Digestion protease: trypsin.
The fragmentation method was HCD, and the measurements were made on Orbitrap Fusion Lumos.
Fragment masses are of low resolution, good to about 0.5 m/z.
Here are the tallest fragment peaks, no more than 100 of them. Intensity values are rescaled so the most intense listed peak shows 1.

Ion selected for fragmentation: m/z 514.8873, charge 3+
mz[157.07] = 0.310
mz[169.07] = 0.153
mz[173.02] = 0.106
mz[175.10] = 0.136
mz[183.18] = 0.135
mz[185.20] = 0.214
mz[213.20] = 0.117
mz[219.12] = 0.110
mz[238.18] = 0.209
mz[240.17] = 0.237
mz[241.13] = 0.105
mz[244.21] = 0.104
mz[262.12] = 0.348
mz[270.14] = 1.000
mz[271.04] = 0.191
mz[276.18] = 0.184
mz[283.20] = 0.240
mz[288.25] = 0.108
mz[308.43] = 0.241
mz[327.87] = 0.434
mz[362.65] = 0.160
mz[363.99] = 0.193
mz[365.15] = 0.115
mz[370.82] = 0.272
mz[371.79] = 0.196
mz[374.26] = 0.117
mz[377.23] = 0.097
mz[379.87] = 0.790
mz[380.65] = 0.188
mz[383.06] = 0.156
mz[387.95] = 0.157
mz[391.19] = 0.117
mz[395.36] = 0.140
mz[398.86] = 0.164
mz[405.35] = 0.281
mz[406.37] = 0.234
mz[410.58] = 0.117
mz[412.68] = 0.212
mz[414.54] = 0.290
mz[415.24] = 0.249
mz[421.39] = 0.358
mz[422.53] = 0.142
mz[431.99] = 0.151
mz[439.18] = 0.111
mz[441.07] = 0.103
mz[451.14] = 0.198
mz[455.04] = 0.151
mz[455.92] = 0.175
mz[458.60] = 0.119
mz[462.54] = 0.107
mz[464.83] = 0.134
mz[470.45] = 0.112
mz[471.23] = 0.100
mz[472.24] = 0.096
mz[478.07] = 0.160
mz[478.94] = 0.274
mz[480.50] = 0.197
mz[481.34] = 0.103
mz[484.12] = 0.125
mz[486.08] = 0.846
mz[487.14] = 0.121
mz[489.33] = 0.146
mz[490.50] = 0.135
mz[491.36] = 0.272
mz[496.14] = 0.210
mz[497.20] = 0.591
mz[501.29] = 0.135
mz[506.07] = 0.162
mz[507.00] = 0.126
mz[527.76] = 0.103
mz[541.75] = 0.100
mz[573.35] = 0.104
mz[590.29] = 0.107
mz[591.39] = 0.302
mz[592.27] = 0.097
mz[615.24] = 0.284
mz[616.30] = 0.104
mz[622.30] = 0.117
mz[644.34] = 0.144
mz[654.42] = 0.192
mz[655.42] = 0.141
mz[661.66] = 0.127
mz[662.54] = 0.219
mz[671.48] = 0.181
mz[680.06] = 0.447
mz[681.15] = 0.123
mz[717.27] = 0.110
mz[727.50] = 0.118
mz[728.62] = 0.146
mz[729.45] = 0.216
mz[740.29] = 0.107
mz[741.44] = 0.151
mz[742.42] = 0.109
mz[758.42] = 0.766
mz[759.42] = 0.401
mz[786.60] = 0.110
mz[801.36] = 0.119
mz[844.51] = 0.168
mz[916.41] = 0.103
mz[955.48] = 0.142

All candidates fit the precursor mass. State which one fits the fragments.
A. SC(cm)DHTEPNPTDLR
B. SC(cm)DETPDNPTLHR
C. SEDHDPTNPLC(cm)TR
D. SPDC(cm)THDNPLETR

Answer: D

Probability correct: 99%
Annotated peaks:
486.08	y_12³⁺
680.06	y_11²⁺
327.87	y_8³⁺
157.07	a_2 or y_1-H2O
405.35	y_3
491.36	y_8²⁺
729.45	y_6
185.20	b_2
276.18	y_2
844.51	y_7
728.62	y_12²⁺
175.10	y_1
464.83	b_8²⁺
622.30	y_10²⁺